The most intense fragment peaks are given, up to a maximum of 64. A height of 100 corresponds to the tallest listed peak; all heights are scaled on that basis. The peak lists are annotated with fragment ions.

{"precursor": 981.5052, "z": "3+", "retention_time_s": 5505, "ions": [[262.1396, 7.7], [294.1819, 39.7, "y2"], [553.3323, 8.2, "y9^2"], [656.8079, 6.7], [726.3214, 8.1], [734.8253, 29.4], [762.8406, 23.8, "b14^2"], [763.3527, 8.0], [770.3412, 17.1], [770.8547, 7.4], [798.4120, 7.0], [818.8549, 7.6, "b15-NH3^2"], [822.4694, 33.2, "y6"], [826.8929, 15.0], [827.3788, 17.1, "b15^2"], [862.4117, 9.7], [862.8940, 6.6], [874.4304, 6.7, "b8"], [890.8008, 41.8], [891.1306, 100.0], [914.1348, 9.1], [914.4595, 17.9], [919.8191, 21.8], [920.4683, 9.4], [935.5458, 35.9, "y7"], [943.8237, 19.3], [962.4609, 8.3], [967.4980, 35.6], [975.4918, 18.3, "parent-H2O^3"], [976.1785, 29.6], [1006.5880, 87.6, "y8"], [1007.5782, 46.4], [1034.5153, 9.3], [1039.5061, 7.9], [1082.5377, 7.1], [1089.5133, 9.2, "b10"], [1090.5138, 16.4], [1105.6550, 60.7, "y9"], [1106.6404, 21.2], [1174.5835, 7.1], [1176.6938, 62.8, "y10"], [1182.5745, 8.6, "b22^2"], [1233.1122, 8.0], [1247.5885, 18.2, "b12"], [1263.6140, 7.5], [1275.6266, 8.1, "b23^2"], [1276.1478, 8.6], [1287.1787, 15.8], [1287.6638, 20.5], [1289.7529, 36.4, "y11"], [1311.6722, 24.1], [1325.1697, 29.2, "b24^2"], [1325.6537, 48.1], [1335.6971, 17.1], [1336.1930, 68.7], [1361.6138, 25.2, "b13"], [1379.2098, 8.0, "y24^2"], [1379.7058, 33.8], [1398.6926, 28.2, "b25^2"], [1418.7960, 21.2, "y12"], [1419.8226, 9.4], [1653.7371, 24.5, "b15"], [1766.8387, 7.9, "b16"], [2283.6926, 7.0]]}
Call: [+43.0058]-AAPGSQRYSQTGNYELAVALSRWVFK
Reliability: 0.99
Mods: carbamylation on the N-terminus
Formula: C132H200N38O39
Monoisotopic mass: 2941.4835 Da
Mass error: +3.5 ppm
Species: Homo sapiens
Stretches of unproven order: A1-A2, P3-Y8, S9-Q10, T11-G12, S21-R22

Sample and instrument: Sample from Homo sapiens. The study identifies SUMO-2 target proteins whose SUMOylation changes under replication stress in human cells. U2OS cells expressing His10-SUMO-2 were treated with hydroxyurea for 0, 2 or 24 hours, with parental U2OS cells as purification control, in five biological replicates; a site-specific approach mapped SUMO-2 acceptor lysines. The sample: strain: U2OS; treatment: untreated; time: 0 h; extract: His10-SUMO-2 conjugate purification (denaturing). For digestion, trypsin was used. Peptides were fragmented with HCD.